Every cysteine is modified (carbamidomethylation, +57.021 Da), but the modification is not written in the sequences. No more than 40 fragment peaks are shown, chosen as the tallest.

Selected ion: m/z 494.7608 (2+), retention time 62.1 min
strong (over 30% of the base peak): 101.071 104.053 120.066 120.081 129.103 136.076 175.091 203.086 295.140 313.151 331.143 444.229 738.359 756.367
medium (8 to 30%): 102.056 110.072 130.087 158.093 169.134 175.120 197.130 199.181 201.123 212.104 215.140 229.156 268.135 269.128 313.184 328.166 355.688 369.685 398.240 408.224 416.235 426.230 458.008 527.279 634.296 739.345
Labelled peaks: 120.066 [y1], 203.086 [b2], 331.143 [b3], 444.229 [b4], 756.367 [b7], 102.056 [y1-H2O], 215.140 [y2-H2O], 527.279 [y5-H2O], 738.359 [b7-H2O], 739.345 [b7-NH3], 175.091 [a2], 416.235 [a4], 212.104 [int PN], 295.140 [int PNT-H2O], 313.151 [int PNT], 101.071 [Q immonium], 104.053 [M immonium]
Proposed sequence: MAQLPNTIT
Confidence: 99%
PTMs: none
Elemental formula: C42H73N11O14S
Cleavage: one end was not made by the enzyme
Residues the ladder does not order: M1-A2, P5-T7

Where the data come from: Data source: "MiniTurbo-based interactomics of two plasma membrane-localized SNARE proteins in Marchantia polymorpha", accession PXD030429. The sample was obtained from Marchantia polymorpha. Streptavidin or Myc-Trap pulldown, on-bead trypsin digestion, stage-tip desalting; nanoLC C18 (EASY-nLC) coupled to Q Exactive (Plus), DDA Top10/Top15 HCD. Digestion protease: trypsin. MS instrument: Q Exactive | fragmentation: HCD.